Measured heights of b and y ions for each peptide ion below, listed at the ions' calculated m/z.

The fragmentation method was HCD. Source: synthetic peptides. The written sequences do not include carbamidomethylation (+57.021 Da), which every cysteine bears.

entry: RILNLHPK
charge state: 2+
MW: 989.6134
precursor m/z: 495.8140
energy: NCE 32
# Mass,Rel. Int.,annotation
147.113,15,y(1)
244.166,96,y(2)
249.163,6,b(4)(2+)
374.235,11,b(6)(2+)
381.224,3,y(3)
497.319,6,b(4)
610.404,28,b(5)
747.462,100,b(6)
834.520,1,y(7)

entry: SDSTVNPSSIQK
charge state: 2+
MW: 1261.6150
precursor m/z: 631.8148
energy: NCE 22
# Mass,Rel. Int.,annotation
147.113,8,y(1)
203.066,14,b(2)
275.171,11,y(2)
290.098,8,b(3)
387.211,1,y(7)(2+)
388.255,8,y(3)
391.146,10,b(4)
436.745,2,y(8)(2+)
475.287,14,y(4)
487.269,2,y(9)(2+)
490.214,21,b(5)
530.785,21,y(10)(2+)
562.320,4,y(5)
588.299,1,y(11)(2+)
604.257,20,b(6)
659.372,100,y(6)
701.310,1,b(7)
773.415,98,y(7)
788.342,4,b(8)
872.484,30,y(8)
875.374,2,b(9)
973.531,12,y(9)
988.458,4,b(10)
1060.563,11,y(10)
1116.517,4,b(11)

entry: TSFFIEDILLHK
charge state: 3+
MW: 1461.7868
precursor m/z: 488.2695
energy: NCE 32
# Mass,Rel. Int.,annotation
147.113,26,y(1)
189.087,53,b(2)
255.674,7,y(4)(2+)
284.172,71,y(2)
312.216,7,y(5)(2+)
336.155,14,b(3)
369.729,7,y(6)(2+)
397.256,48,y(3)
434.250,5,y(7)(2+)
483.224,19,b(4)
490.792,34,y(8)(2+)
510.340,55,y(4)
564.327,43,y(9)(2+)
596.308,8,b(5)
623.424,24,y(5)
637.861,17,y(10)(2+)
681.377,9,y(11)(2+)
738.451,51,y(6)
840.377,4,b(7)
867.493,100,y(7)
980.578,54,y(8)
1127.646,19,y(9)

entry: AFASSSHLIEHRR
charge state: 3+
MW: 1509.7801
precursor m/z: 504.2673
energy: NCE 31
# Mass,Rel. Int.,annotation
175.119,6,y(1)
219.113,17,b(2)
290.150,2,b(3)
412.248,1,y(6)(2+)
468.279,3,y(3)
524.294,4,y(8)(2+)
567.810,10,y(9)(2+)
611.326,37,y(10)(2+)
646.845,100,y(11)(2+)
720.379,10,y(12)(2+)

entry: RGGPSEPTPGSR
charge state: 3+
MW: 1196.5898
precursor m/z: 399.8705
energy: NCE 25
# Mass,Rel. Int.,annotation
175.119,2,y(1)
184.606,1,b(4)(2+)
208.616,26,y(4)(2+)
259.140,1,y(5)(2+)
262.151,1,y(2)
271.151,12,b(3)
292.643,2,b(6)(2+)
307.666,20,y(6)(2+)
319.172,9,y(3)
341.169,3,b(7)(2+)
368.204,3,b(4)
391.693,6,b(8)(2+)
416.225,100,y(4)
455.236,22,b(5)
517.273,9,y(5)
584.279,98,b(6)
614.326,34,y(6)
681.331,1,b(7)
782.379,7,b(8)

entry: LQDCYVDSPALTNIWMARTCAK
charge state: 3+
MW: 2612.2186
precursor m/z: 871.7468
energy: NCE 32
# Mass,Rel. Int.,annotation
147.113,31,y(1)
242.150,67,b(2)
357.177,42,b(3)
479.228,10,y(4)
676.334,18,y(11)(2+)
706.366,22,y(6)
816.921,89,y(14)(2+)
837.407,47,y(7)
860.437,100,y(15)(2+)
917.951,69,y(16)(2+)
967.485,28,y(17)(2+)
1023.486,82,y(8)
1049.016,15,y(18)(2+)
1136.570,21,y(9)
1186.545,29,y(20)(2+)
1250.613,44,y(10)
1351.661,49,y(11)
1464.745,15,y(12)
1632.835,26,y(14)

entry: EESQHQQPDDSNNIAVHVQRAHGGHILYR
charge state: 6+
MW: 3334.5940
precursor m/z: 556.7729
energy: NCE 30
# Mass,Rel. Int.,annotation
175.119,7,y(1)
259.092,6,b(2)
282.679,2,y(4)(2+)
338.182,5,y(2)
351.208,3,y(5)(2+)
408.230,4,y(7)(2+)
434.183,2,b(7)(2+)
436.574,1,y(11)(3+)
451.266,11,y(3)
469.597,5,y(12)(3+)
476.759,3,y(8)(2+)
512.278,1,y(9)(2+)
515.283,60,y(13)(3+)
548.306,29,y(14)(3+)
564.350,5,y(4)
571.985,100,y(15)(3+)
590.328,2,y(10)(2+)
597.737,1,b(10)(2+)
609.680,17,y(16)(3+)
611.242,2,b(5)
647.694,9,y(17)(3+)
654.358,12,y(11)(2+)
685.708,5,y(18)(3+)
698.274,2,b(12)(2+)
703.892,19,y(12)(2+)
714.719,5,y(19)(3+)
739.301,5,b(6)
753.061,8,y(20)(3+)
755.295,2,b(13)(2+)
772.421,17,y(13)(2+)
791.404,8,y(21)(3+)
815.452,3,y(7)
821.956,6,y(14)(2+)
823.755,2,y(22)(3+)
857.474,10,y(15)(2+)
867.359,4,b(7)
914.016,1,y(16)(2+)
952.511,1,y(8)

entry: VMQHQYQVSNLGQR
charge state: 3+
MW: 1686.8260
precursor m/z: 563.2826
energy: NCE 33
# Mass,Rel. Int.,annotation
175.119,12,y(1)
231.116,9,b(2)
237.145,1,y(4)(2+)
294.167,1,y(5)(2+)
303.178,4,y(2)
312.650,2,b(5)(2+)
337.683,1,y(6)(2+)
359.175,2,b(3)
360.199,49,y(3)
394.181,12,b(6)(2+)
458.211,15,b(7)(2+)
473.283,27,y(4)
496.234,6,b(4)
507.745,2,b(8)(2+)
551.261,2,b(9)(2+)
587.326,42,y(5)
608.282,1,b(10)(2+)
624.292,16,b(5)
664.824,1,b(11)(2+)
665.337,7,y(11)(2+)
674.358,100,y(6)
693.335,1,b(12)(2+)
729.366,1,y(12)(2+)
773.426,39,y(7)
787.356,23,b(6)
794.886,5,y(13)(2+)
901.485,7,y(8)
915.414,29,b(7)
1014.483,4,b(8)
1064.548,6,y(9)
1101.515,1,b(9)
1192.607,4,y(10)
1215.557,1,b(10)

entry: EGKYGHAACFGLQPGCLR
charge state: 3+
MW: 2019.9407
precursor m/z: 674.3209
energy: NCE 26
# Mass,Rel. Int.,annotation
175.119,2,y(1)
187.071,1,b(2)
288.203,2,y(2)
301.658,16,y(5)(2+)
315.166,1,b(3)
365.687,2,y(6)(2+)
372.177,1,b(7)(2+)
407.696,2,b(8)(2+)
448.234,1,y(3)
478.230,1,b(4)
487.711,3,b(9)(2+)
505.255,5,y(4)
524.274,1,y(9)(2+)
535.251,1,b(5)
561.245,3,b(10)(2+)
589.756,9,b(11)(2+)
602.308,100,y(5)
646.298,16,b(12)(2+)
672.310,2,b(6)
675.326,17,y(12)(2+)
710.327,22,b(13)(2+)
730.366,21,y(6)
743.347,2,b(7)
743.856,1,y(13)(2+)
772.366,1,y(14)(2+)
814.384,3,b(8)
843.451,4,y(7)
853.898,2,y(15)(2+)
900.472,11,y(8)
974.415,2,b(9)
1047.540,4,y(9)
1121.483,2,b(10)
1178.505,2,b(11)
1207.571,2,y(10)
1278.608,1,y(11)
1291.589,4,b(12)
1419.647,3,b(13)

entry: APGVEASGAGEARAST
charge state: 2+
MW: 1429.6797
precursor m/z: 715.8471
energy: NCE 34
# Mass,Rel. Int.,annotation
120.066,1,y(1)
169.097,24,b(2)
207.098,1,y(2)
226.119,43,b(3)
325.187,25,b(4)
434.236,4,y(4)
454.230,25,b(5)
505.273,27,y(5)
525.267,7,b(6)
577.283,2,b(13)(2+)
612.299,4,b(7)
634.315,3,y(6)
656.318,3,b(15)(2+)
669.320,3,b(8)
680.329,37,y(15)(2+)
691.337,25,y(7)
740.357,2,b(9)
762.374,13,y(8)
797.379,1,b(10)
819.396,50,y(9)
906.428,80,y(10)
977.465,82,y(11)
1106.507,100,y(12)
1205.576,11,y(13)
1262.597,46,y(14)
1359.650,2,y(15)